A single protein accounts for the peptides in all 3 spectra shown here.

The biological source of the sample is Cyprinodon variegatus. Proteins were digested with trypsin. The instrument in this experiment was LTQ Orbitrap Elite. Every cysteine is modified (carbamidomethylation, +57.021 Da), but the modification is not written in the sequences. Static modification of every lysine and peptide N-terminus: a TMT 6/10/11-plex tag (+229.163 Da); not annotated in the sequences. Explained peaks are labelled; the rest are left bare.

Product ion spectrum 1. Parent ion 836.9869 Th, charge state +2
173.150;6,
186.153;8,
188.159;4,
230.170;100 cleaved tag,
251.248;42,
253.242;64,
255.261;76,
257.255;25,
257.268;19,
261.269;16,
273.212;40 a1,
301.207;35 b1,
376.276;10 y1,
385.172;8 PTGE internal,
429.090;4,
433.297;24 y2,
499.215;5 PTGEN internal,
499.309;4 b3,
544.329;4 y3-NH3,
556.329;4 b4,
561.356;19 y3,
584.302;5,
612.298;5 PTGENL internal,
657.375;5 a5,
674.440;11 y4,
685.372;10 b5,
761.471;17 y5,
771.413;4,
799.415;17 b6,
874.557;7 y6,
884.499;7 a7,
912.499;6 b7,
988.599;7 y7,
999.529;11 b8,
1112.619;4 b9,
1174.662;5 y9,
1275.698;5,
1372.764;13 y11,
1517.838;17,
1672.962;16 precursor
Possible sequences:
  APTGENLSLQGK	confident

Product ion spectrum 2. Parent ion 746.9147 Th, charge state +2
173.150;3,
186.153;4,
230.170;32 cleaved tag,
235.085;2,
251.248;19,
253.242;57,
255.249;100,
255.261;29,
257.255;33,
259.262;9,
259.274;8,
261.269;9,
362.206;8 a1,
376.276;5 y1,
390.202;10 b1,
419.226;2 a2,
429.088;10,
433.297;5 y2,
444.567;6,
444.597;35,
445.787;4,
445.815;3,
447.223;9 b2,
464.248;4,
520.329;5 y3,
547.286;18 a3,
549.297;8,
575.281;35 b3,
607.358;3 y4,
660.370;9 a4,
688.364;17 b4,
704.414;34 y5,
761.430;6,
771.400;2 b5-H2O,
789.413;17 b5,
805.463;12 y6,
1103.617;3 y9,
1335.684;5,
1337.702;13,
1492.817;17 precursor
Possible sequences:
  CGQITPSSGK	confident

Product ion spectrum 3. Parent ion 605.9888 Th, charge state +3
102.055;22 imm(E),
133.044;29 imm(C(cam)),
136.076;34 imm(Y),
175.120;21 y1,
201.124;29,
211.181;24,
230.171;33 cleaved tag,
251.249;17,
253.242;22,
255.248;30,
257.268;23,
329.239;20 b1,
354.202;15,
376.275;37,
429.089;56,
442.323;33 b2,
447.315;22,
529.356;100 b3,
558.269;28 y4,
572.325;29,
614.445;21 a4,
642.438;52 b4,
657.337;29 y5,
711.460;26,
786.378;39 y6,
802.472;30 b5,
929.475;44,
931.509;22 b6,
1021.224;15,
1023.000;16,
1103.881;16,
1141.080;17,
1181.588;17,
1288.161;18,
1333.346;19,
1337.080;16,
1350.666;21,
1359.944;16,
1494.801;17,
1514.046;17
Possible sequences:
  VLSLCEVEVYGYR	confident

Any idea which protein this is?
Si:ch211-215k15.4 (A0A3Q2DAQ4).

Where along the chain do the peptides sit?
VLSLCEVEVYGYR (157-169), APTGENLSLQGK (170-181), CGQITPSSGK (267-276).

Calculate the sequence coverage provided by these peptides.
35 of 315 residues covered (11%).